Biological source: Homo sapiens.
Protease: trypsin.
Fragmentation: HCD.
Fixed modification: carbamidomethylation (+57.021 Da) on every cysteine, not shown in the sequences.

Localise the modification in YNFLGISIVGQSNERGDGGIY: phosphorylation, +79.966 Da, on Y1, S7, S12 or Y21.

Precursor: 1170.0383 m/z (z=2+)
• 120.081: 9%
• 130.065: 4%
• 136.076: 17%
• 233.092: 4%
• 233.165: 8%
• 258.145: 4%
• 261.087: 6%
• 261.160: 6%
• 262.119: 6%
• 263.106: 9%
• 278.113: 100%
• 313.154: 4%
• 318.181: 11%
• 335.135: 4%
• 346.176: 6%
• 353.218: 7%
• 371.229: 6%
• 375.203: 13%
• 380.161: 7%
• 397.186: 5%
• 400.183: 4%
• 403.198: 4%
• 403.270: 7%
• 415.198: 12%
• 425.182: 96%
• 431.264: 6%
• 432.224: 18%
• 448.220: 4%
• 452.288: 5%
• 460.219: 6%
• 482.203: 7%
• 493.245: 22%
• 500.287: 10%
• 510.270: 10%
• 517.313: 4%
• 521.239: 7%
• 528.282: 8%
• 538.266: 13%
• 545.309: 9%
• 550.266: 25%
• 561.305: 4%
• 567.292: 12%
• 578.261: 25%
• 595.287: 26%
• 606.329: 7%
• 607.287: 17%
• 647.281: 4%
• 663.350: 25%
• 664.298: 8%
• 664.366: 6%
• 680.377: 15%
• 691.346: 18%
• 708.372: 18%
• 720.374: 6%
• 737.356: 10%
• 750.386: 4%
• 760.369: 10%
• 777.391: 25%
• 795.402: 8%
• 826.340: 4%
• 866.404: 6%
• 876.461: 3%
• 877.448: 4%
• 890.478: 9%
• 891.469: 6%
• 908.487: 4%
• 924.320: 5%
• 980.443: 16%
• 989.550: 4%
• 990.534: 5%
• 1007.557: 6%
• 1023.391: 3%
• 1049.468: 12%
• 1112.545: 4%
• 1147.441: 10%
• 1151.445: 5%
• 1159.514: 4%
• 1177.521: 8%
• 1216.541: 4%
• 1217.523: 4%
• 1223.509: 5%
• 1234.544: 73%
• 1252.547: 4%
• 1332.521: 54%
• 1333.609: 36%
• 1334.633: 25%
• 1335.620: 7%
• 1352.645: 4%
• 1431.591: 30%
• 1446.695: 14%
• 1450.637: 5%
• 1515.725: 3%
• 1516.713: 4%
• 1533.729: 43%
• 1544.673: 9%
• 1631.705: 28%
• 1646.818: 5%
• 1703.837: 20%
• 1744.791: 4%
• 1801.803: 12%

The modified site is S12, giving YNFLGISIVGQS[Phospho]NERGDGGIY. It is S12, and not S7, that fits y10 at 1147.441, y12 at 1332.521 and y13 at 1431.591. S12 accounts for y7 at 737.356, y8 at 866.404 and y9 at 980.443, which Y21 cannot do. The evidence from b2 at 278.113, b3 at 425.182 and y12 at 1332.521 fits S12 and not Y1.

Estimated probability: 99%
Peak identities: 737.356 (y7), 866.404 (y8), 980.443 (y9), 1147.441 (y10), 1332.521 (y12), 1431.591 (y13), 1544.673 (y14), 1631.705 (y15), 1744.791 (y16), 1801.803 (y17), 278.113 (b2), 425.182 (b3), 538.266 (b4), 595.287 (b5), 708.372 (b6), 795.402 (b7), 908.487 (b8), 1007.557 (b9), 1049.468 (y10-H3PO4), 1177.521 (y11-H3PO4), 1234.544 (y12-H3PO4), 1333.609 (y13-H3PO4), 1446.695 (y14-H3PO4), 1533.729 (y15-H3PO4), 1646.818 (y16-H3PO4), 1703.837 (y17-H3PO4), 261.087 (b2-NH3), 521.239 (b4-NH3), 578.261 (b5-NH3), 691.346 (b6-NH3), 777.391 (b7-H2O), 890.478 (b8-H2O), 891.469 (b8-NH3), 989.550 (b9-H2O), 990.534 (b9-NH3), 397.186 (a3), 510.270 (a4), 567.292 (a5), 680.377 (a6), 233.165 (FL-CO internal), 258.145 (GIS internal), 261.160 (FL internal), 262.119 (NF internal), 318.181 (FLG internal), 371.229 (LGIS internal), 375.203 (NFL internal), 431.264 (FLGI internal), 432.224 (NFLG internal), 120.081 (imm(F)), 136.076 (imm(Y))